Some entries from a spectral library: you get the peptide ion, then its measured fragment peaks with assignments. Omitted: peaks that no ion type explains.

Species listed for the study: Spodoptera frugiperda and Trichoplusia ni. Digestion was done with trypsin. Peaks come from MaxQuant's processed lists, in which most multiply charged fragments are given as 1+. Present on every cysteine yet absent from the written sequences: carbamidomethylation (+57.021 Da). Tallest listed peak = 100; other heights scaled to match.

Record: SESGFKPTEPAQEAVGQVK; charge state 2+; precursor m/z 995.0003
mz[120.081] = 13.82 [immonium F]
mz[129.102] = 83.98 [y1-H2O]
mz[147.113] = 10.26 [y1]
mz[186.087] = 8.12 [int. GQ]
mz[217.082] = 17.02 [b2]
mz[246.181] = 12.79 [y2]
mz[276.171] = 17.79 [int. FK]
mz[285.156] = 6.65 [int. VGQ]
mz[292.129] = 7.19 [int. SGF]
mz[297.156] = 8.28 [int. PAQ]
mz[328.148] = 9.53 [int. PTE]
mz[343.124] = 23.96 [b4-H2O]
mz[361.135] = 12.84 [b4]
mz[426.200] = 8.51 [int. EPAQ]
mz[431.261] = 28.71 [y4]
mz[480.209] = 26.68 [a5]
mz[490.194] = 13.45 [b5-H2O]
mz[497.236] = 9.74 [int. PAQEA]
mz[508.204] = 14.54 [b5]
mz[530.330] = 12.09 [y5]
mz[596.305] = 9.95 [int. PAQEAV]
mz[601.367] = 14.40 [y6]
mz[963.442] = 18.07 [b9]
mz[1026.557] = 42.92 [y10]
mz[1131.538] = 6.65 [b11]
mz[1155.600] = 6.05 [y11]
mz[1256.648] = 7.23 [y12]
mz[1259.591] = 6.20 [b12]
mz[1335.683] = 12.59 [y13-H2O]
mz[1353.700] = 100.00 [y13]
mz[1388.635] = 11.79 [b13]
mz[1481.797] = 18.05 [y14]
mz[1988.992] = 39.94 [precursor]
Confidence in the match: very high

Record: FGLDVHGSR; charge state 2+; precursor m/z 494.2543
mz[110.072] = 42.07 [immonium H]
mz[120.081] = 100.00 [immonium F]
mz[175.119] = 35.94 [y1]
mz[195.089] = 8.28 [int. HG]
mz[205.097] = 15.17 [b2]
mz[228.620] = 13.00 [y4++]
mz[319.172] = 20.83 [y3]
mz[456.232] = 28.88 [y4]
mz[514.267] = 8.09 [b5-H2O]
mz[555.300] = 31.05 [y5]
mz[670.325] = 32.76 [y6]
mz[840.431] = 26.10 [y8]
Confidence in the match: very high

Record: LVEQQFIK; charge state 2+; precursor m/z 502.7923
mz[120.081] = 51.27 [immonium F]
mz[129.102] = 22.51 [y1-H2O]
mz[130.087] = 24.82 [y1-NH3]
mz[147.113] = 40.56 [y1]
mz[185.165] = 100.00 [a2]
mz[213.160] = 17.63 [b2]
mz[368.157] = 34.31 [int. EQQ-H2O]
mz[386.166] = 25.53 [int. EQQ]
mz[407.266] = 13.70 [y3]
mz[533.236] = 11.89 [int. EQQF]
mz[774.412] = 12.71 [y6-H2O]
mz[792.425] = 40.29 [y6]
mz[891.496] = 12.42 [y7]
Confidence in the match: very high